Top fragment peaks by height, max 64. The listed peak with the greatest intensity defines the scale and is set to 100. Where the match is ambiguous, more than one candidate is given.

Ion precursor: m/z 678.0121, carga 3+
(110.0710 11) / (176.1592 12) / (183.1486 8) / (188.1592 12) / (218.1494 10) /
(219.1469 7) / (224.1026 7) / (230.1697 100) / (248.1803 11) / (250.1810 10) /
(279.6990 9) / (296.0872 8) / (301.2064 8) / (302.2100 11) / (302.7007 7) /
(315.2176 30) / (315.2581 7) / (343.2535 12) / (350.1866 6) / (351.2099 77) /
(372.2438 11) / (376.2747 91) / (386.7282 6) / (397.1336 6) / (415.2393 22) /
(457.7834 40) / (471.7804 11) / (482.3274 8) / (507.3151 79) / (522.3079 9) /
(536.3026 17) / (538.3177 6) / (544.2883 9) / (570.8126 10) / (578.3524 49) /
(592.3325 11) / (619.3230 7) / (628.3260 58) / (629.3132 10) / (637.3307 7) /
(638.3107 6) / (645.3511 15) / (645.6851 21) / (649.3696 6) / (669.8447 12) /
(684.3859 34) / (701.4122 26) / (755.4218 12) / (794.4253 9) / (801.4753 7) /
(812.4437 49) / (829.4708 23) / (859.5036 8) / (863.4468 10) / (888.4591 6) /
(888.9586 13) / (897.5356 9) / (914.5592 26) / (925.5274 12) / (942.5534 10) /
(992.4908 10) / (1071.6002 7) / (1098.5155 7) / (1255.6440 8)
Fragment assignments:
230.1697,cleaved tag
376.2747,y1
507.3151,y2
351.2099,b4(2+)
628.3260,b10-H3PO4(2+)
578.3524,y3
812.4437,b6-NH3
684.3859,b4-NH3
914.5592,a7
701.4122,b4
829.4708,b6
415.2393,b6(2+)
645.6851,parent-H3PO4(3+) iso1
536.3026,b8(2+)
645.3511,parent-H3PO4(3+)
925.5274,b7-NH3
343.2535,b1
755.4218,b5-NH3
471.7804,b7(2+)
250.1810,b2(2+)
992.4908,y7-H3PO4
942.5534,b7
570.8126,b9-H3PO4(2+)
863.4468,y6-H3PO4
794.4253,y5
1255.6440,b10-H3PO4
482.3274,b2-NH3
315.2581,a1
801.4753,a6
1071.6002,b8
386.7282,b5(2+)
Sequence: [+229.1629]-LRSDAGLES[+79.9663]DTAMK[+229.1629] (prob. 99%)
Mods: a TMT 6/10/11-plex tag on the N-terminus, phosphorylation on S9 and a TMT 6/10/11-plex tag on K14 | Molecular formula: C76[13C]8H145N20[15N]2O31PS | Theoretical neutral mass: 2031.0114 Da | Error: +1.5 ppm | Explained intensity: 71% | Cleavages seen: 11 of 13 | Protein's organism: Homo sapiens | Measured neutral mass: 2031.014 Da

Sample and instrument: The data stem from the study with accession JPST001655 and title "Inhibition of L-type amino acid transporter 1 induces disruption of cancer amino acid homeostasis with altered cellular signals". Sampled organism(s): Homo sapiens. Sample details: material: biliary tract cancer cells; strain: KKU-100; time: 30 min; extract: Fe(III)-IMAC phosphopeptide enrichment. Peptides were produced with trypsin as the protease. The instrument used was Q Exactive.